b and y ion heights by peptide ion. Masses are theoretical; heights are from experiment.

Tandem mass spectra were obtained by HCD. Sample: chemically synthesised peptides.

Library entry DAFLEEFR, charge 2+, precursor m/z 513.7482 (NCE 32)
> 580.273, 1.00 y4
> 693.357, 0.95 y5
> 840.425, 0.39 y6
> 187.071, 0.24 b2
> 451.230, 0.23 y3
> 334.140, 0.22 b3
> 322.187, 0.15 y2
> 175.119, 0.11 y1
> 347.182, 0.02 y5++
> 420.716, 0.02 y6++
> 447.224, 0.02 b4

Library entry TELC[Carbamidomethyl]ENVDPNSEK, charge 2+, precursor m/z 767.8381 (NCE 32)
> 574.283, 1.00 y5
> 231.098, 0.66 b2
> 689.310, 0.34 y6
> 1031.464, 0.29 y9
> 1191.495, 0.26 y10
> 902.421, 0.25 y8
> 344.182, 0.15 b3
> 788.378, 0.13 y7
> 1304.579, 0.11 y11
> 363.187, 0.08 y3
> 596.251, 0.06 y10++
> 504.212, 0.04 b4
> 652.793, 0.04 y11++
> 147.113, 0.04 y1
> 477.230, 0.03 y4
> 276.155, 0.03 y2
> 846.366, 0.02 b7
> 633.255, 0.02 b5
> 747.298, 0.02 b6
> 961.393, 0.01 b8

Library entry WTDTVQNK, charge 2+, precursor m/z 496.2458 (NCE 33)
> 805.405, 1.00 y7
> 704.357, 0.98 y6
> 261.156, 0.83 y2
> 389.214, 0.64 y3
> 589.330, 0.58 y5
> 147.113, 0.58 y1
> 488.283, 0.30 y4
> 288.134, 0.14 b2
> 504.209, 0.04 b4

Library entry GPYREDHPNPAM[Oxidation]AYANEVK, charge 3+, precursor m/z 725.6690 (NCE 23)
> 660.816, 1.00 y12++
> 533.739, 0.84 b9++
> 855.374, 0.61 b7
> 965.413, 0.41 b17++
> 1109.530, 0.31 y10
> 555.268, 0.23 y10++
> 246.181, 0.20 y2
> 617.784, 0.18 b11++
> 1014.947, 0.13 b18++
> 147.113, 0.11 y1
> 1066.470, 0.11 b9
> 691.301, 0.08 b12++
> 941.440, 0.08 y8
> 718.315, 0.07 b6
> 428.191, 0.04 b7++
> 808.352, 0.03 b14++
> 723.367, 0.03 y6
> 729.346, 0.03 y13++
> 603.289, 0.03 b5
> 843.870, 0.03 b15++
> 900.892, 0.03 b16++
> 794.404, 0.03 y7
> 786.859, 0.02 y14++

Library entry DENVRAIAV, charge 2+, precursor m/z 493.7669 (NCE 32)
> 742.457, 1.00 y7
> 685.326, 0.87 b6
> 798.410, 0.73 b7
> 189.123, 0.70 y2
> 118.086, 0.62 y1
> 869.448, 0.47 b8
> 245.077, 0.30 b2
> 529.346, 0.29 y5
> 628.414, 0.27 y6
> 614.289, 0.24 b5
> 359.120, 0.17 b3
> 343.167, 0.15 b6++
> 307.648, 0.12 b5++